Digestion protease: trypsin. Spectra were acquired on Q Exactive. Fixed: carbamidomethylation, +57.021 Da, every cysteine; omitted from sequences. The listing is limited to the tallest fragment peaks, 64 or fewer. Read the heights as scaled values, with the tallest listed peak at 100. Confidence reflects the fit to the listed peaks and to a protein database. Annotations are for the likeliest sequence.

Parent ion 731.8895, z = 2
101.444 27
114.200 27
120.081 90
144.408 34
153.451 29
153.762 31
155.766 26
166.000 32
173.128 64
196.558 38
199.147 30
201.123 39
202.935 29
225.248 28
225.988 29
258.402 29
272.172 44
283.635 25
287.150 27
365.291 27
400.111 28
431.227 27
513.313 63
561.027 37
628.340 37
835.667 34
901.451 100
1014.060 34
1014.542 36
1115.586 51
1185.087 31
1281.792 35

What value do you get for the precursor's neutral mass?
Computed: 1461.764 Da. Method: (m/z − 1.00728) × 2.

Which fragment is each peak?
y2 +PR = 272.172 | y5 +GAI = 513.313 | y6 +D = 628.340 | y8 +CL = 901.451 | y9 +L = 1014.542 | y10 +T = 1115.586 | b2 +SI = 201.123 | b4-H2O = 431.227 | a2 = 173.128 | imm. F = 120.081

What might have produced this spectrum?
SIFTLCLDGAIPR (near certain, 99%)

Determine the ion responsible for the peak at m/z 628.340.
Peak m/z 628.340 -> y6: the last 6 residues (DGAIPR), charge 1+.

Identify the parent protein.
Carnitine O-acetyltransferase (CRAT, A0A671VCC0), residues 292 to 304.

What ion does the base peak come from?
m/z 901.451 is y8: the last 8 residues (CLDGAIPR), charge 1+.

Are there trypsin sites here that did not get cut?
Count: 0.